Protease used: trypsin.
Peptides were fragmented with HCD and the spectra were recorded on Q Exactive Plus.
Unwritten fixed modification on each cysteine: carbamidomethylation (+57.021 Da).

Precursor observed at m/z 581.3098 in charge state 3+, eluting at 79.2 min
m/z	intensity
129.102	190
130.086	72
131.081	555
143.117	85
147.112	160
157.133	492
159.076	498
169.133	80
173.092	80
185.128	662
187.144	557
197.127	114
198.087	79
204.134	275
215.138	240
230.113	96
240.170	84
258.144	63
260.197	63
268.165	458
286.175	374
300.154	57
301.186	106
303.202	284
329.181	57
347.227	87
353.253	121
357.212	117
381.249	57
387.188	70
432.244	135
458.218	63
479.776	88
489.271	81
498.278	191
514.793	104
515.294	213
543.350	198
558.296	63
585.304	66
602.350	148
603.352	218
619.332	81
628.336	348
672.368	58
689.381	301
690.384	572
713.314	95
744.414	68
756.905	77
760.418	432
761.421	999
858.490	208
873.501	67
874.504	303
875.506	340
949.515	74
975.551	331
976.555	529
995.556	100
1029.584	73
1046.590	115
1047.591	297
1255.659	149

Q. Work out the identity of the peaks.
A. {"y_1-H2O": 129.102, "y_1-NH3": 130.086, "a_2": 131.081, "y_1": 147.112, "b_2": 159.076, "y_4-NH3^2": 215.138, "b_3": 230.113, "int(SGI)": 258.144, "y_2": 260.197, "int(GIP)": 268.165, "int(ASGI)": 329.181, "y_3": 347.227, "y_9-H2O^2": 489.271, "y_9^2": 498.278, "y_5": 543.350, "y_11-H2O^2": 619.332, "y_11^2": 628.336, "y_14^2": 756.905, "y_8": 858.490, "y_9": 995.556, "y_11": 1255.659}

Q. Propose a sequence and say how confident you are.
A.
- SAASGIPYHSEVPVSLK	firm

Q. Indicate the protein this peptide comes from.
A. Spectrin beta chain, non-erythrocytic 1 (Sptbn1, Q62261), residues 2241 to 2257.

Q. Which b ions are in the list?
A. b2 and b3.

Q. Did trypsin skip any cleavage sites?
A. There are none.

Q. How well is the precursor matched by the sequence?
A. m/z (calc) = 581.3088; error = +1.7 ppm.